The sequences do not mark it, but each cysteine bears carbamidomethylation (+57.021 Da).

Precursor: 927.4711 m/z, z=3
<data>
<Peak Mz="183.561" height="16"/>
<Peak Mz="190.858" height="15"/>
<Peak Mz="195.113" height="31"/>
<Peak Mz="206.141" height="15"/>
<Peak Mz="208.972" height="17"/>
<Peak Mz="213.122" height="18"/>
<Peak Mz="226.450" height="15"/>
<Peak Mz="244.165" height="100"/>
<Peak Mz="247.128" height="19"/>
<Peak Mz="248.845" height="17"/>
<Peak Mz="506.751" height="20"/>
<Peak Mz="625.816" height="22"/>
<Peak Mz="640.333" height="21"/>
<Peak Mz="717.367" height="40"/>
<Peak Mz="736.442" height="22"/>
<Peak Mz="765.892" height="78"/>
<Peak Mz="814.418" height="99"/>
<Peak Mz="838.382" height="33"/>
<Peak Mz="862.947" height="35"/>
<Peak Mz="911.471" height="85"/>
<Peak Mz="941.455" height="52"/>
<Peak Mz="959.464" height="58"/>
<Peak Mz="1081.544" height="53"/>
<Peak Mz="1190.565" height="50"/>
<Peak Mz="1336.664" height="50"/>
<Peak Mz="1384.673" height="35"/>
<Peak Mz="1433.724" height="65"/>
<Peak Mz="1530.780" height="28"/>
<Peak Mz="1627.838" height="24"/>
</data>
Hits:
  VDEKPSTTTPPPPPPSAPVSSAPSPDPK	high
Modifications: none
Calculated monoisotopic mass: 2779.3916 Da
Error: -0.0 ppm
Matched intensity: 74%
Backbone bonds with an ion: 9 of 27
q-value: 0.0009
Protein match: Mitochondrial ATPase complex subunit ATP10 (CTHT_0009620, G0S0D4)
Species: Chaetomium thermophilum
Observed mass: 2779.391 Da
Specificity: one end was not made by the enzyme
Peak identities:
* 244.165 = y2
* 640.333 = y6
* 1081.544 = y11
* 1336.664 = y14
* 1433.724 = y15
* 717.367 = y15++
* 1530.780 = y16
* 765.892 = y16++
* 1627.838 = y17
* 814.418 = y17++
* 862.947 = y18++
* 911.471 = y19++
* 959.464 = b9
* 625.816 = b12++
* 941.455 = b9-H2O
* 195.113 = PP internal

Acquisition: The sample was obtained from Thermochaetoides thermophila. Purified complex I reduced with TCEP, alkylated with IAA, digested on S-Trap, C18 desalted; nanoLC on 50 cm C18 column, 45 min gradient, Orbitrap Fusion Lumos data-dependent HCD. Digestion was done with trypsin. Fragmentation: HCD; instrument: Orbitrap Fusion Lumos.